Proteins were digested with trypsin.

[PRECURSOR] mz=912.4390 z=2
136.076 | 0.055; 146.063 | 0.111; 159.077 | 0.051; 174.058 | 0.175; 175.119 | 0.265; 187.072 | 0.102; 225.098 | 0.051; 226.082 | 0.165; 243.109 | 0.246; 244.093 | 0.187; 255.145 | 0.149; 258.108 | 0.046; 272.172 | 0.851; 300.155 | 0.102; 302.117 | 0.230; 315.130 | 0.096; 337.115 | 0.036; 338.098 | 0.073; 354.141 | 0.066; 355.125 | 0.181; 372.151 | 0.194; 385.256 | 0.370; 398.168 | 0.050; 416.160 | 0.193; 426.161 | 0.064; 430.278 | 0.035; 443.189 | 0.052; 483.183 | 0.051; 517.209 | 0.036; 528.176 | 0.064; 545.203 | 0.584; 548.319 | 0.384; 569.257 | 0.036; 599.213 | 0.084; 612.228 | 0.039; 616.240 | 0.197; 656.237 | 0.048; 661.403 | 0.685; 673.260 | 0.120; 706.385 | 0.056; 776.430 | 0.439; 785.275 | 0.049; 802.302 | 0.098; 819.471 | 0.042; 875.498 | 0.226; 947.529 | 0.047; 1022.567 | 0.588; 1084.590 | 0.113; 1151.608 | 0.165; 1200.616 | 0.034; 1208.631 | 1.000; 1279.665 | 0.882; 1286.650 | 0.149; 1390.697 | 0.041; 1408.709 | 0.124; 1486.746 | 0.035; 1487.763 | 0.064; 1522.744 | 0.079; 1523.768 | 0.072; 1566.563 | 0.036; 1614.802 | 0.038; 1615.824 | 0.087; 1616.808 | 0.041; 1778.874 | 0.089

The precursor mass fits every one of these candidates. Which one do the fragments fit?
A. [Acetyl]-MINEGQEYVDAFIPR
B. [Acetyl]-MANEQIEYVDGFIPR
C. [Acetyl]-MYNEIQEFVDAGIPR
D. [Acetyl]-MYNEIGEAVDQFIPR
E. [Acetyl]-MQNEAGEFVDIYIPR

E, which is [Acetyl]-MQNEAGEFVDIYIPR. Matches among the b and y ions: 4 for A, 6 for B, 6 for C, 6 for D and 20 for E.

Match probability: 99%
Fragment annotation:
imm. Y 136.076
a1 146.063
b1 174.058
y1 175.119
internal NE-18 226.082
internal QN 243.109
internal NE 244.093
y2-17 255.145
internal EAG 258.108
y2 272.172
b2 302.117
internal NEA 315.130
internal QNE-18 354.141
internal QNE 372.151
y3 385.256
b3 416.160
internal QNEA 443.189
a4 517.209
b4-17 528.176
b4 545.203
y4 548.319
b5-17 599.213
b5 616.240
b6-17 656.237
y5 661.403
b6 673.260
y6 776.430
b7-17 785.275
b7 802.302
y7 875.498
y8 1022.567
y9 1151.608
y10 1208.631
y11 1279.665
y12-18 1390.697
y12 1408.709
y13 1522.744
Probable co-eluting peptide: DAIADTLDAAYGASISDHQIFEALAR (3+), giving b2 187.072, b3 300.155, y4 430.278, y6 706.385, y7 819.471, y8 947.529, y9 1084.590, y11 1286.650